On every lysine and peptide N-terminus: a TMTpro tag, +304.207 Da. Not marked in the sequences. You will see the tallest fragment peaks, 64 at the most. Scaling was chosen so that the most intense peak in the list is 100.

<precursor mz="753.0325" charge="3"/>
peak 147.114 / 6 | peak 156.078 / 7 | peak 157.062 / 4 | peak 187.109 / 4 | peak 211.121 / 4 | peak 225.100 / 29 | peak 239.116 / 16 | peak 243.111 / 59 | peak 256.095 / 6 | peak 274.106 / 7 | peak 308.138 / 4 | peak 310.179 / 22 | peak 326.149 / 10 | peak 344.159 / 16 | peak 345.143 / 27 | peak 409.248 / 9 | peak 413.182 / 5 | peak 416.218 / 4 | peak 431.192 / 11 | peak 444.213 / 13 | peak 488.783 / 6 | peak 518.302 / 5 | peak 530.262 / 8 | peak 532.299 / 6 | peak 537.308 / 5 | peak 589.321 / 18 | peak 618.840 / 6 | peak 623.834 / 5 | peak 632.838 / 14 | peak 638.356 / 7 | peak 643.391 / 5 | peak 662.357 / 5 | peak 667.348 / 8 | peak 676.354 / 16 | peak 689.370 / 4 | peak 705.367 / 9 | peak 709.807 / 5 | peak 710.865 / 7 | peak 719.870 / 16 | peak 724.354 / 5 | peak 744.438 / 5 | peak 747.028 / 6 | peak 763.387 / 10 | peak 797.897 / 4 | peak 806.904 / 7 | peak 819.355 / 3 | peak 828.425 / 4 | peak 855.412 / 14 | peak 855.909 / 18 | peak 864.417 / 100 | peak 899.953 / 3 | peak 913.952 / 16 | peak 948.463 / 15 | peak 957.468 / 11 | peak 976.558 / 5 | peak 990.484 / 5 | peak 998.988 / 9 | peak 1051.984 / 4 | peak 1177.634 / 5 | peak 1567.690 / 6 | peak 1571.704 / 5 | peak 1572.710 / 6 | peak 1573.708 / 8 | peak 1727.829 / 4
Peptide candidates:
1. RAQTTNSNSSSSSDVSTHS, probability 0.99
Modified residues: only the fixed ones; Monoisotopic mass: 2256.0539 Da; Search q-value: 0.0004; Residues whose order the peaks leave open: R1-N6, H18-S19
Fragment assignments: int(VS) = 187.11, int(TH-CO) = 211.12, y2-H2O = 225.10, int(TH) = 239.12, y2 = 243.11, y3-H2O = 326.15, y3 = 344.16, y4-H2O = 413.18, y4 = 431.19, b6²⁺ = 488.78, y5 = 530.26, b7²⁺ = 532.30, b8²⁺ = 589.32, b9-H2O²⁺ = 623.83, b9²⁺ = 632.84, b3-NH3 = 643.39, b10-H2O²⁺ = 667.35, b10²⁺ = 676.35, b11-H2O²⁺ = 710.87, b11²⁺ = 719.87, b4-NH3 = 744.44, precursor-H2O³⁺ = 747.03, b12²⁺ = 763.39, b13-H2O²⁺ = 797.90, b13²⁺ = 806.90, y8 = 819.36, b14-H2O²⁺ = 855.41, b14-NH3²⁺ = 855.91, b14²⁺ = 864.42, b15²⁺ = 913.95, b16-H2O²⁺ = 948.46, b16²⁺ = 957.47, b6 = 976.56, b17-H2O²⁺ = 998.99, b8 = 1177.63, b14 = 1727.83

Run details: Sample from Mus musculus. The study examines how protein solubility changes in mouse neocortex during aging, profiling the insoluble proteome (insolubilome) as a readout of proteostasis. Neocortex tissue fractions from mice of different ages were labelled with 18-plex TMT, pooled and fractionated, so every run contains all conditions. Neocortex tissue fractions run on short gels, in-gel trypsin digestion, TMT 18-plex labelling, pooling, basic pH reverse phase fractionation, nano C18 LC-MS/MS (90 min gradient) in data-dependent HCD mode on an Orbitrap. The sample: run type: fraction series; material: neocortex; fraction: basic pH fraction 30. The peptides come from proteins digested with trypsin. For these measurements the instrument was Orbitrap Exploris 480 and fragmentation was done by HCD.